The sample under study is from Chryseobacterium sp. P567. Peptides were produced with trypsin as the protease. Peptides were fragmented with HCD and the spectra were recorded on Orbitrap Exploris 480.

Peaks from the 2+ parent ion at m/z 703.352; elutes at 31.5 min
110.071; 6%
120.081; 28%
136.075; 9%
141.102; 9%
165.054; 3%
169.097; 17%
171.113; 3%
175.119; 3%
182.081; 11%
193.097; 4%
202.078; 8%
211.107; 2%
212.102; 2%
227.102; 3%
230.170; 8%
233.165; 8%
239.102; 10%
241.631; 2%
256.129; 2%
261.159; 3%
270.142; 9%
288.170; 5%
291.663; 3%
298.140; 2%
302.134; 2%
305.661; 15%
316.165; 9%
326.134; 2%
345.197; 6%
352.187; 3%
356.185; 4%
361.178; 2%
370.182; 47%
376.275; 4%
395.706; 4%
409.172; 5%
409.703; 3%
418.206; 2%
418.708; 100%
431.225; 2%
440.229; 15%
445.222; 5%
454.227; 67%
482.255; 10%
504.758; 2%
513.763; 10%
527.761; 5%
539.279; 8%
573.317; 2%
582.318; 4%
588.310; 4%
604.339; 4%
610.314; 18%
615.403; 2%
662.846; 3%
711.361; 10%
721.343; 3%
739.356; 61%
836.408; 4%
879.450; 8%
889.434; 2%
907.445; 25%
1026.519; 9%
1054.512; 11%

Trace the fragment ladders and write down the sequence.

Given a precursor m/z of 703.352 and a charge of 2+, the neutral mass equals 1404.689 Da.

Reading the y ions from the C-terminus, with water plus a proton (19.018) as the start:
y1 182.081: +163.063 = Y
y2 239.102: +57.021 = G
y3 352.187: +113.085 = L/I
MH+ exceeds the last y ion by 1053.51, corresponding to an unresolved gap

For the b series, read from the N-terminus and start from a proton (1.007):
b1 345.197: +344.190 = D with the terminal +229.16
b2 482.255: +137.058 = H
b3 539.279: +57.024 = G
b4 610.314: +71.035 = A
b5 739.356: +129.042 = E
b6 836.408: +97.052 = P
b7 907.445: +71.037 = A
b8 1054.512: +147.067 = F
Subtract the last b ion from the whole peptide (MH+, less water): 333.17 = an unresolved gap

Spectrum assigned to [+229.1629]-DHGAEPAFLGY (calc. 1404.688 Da). Caveat: nothing in these steps tells L from I.

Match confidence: 0.99
Annotated peaks:
110.071 imm. H
120.081 imm. F
136.075 imm. Y
141.102 internal PA-CO
169.097 internal PA
171.113 internal LG
182.081 y1
227.102 internal EP
230.170 whole tag
233.165 internal FL-CO
239.102 y2
261.159 internal FL
298.140 internal AEP
316.165 internal PAF
345.197 b1
352.187 y3
361.178 b5-H2O²⁺
370.182 b5²⁺
409.703 b6-H2O²⁺
418.708 b6²⁺
445.222 b7-H2O²⁺
454.227 b7²⁺
482.255 b2
527.761 b8²⁺
539.279 b3
582.318 a4
610.314 b4
711.361 a5
721.343 b5-H2O
739.356 b5
836.408 b6
879.450 a7
889.434 b7-H2O
907.445 b7
1026.519 a8
1054.512 b8